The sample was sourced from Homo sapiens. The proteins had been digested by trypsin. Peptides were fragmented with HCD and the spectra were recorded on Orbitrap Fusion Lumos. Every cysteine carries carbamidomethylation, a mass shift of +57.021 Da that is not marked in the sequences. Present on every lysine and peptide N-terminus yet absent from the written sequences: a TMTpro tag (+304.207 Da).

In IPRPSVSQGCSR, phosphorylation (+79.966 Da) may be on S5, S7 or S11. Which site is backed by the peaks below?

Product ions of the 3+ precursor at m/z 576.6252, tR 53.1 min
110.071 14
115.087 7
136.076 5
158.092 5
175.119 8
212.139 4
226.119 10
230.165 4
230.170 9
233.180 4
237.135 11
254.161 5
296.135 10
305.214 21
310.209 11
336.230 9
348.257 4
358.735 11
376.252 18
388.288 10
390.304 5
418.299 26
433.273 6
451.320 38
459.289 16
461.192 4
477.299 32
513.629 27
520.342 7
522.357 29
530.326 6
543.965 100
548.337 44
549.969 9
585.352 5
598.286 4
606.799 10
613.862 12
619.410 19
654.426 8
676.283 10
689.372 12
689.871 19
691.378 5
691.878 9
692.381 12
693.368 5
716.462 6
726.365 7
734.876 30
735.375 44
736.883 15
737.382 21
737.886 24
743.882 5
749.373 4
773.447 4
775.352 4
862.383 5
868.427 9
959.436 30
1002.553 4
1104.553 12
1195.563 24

Site = S11; peptide = IPRPSVSQGCS(ph)R. For b8²⁺ at 585.352 and b9²⁺ at 613.862, S11 gives a match and placement on S7 gives none. The evidence from b8²⁺ at 585.352 and b9²⁺ at 613.862 fits S11 and not S5.

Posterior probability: 99%
Explained peaks: y1-NH3 (158.09); y1 (175.12); whole tag (305.21); b3²⁺ (336.23); a1 (390.30); b1 (418.30); y4-H3PO4 (461.19); precursor-H3PO4³⁺ (543.97); b8²⁺ (585.35); y11-H3PO4²⁺ (606.80); b9²⁺ (613.86); b3-NH3 (654.43); y6-H3PO4 (676.28); y7-H3PO4 (775.35); y8-H3PO4 (862.38); y9-H3PO4 (959.44)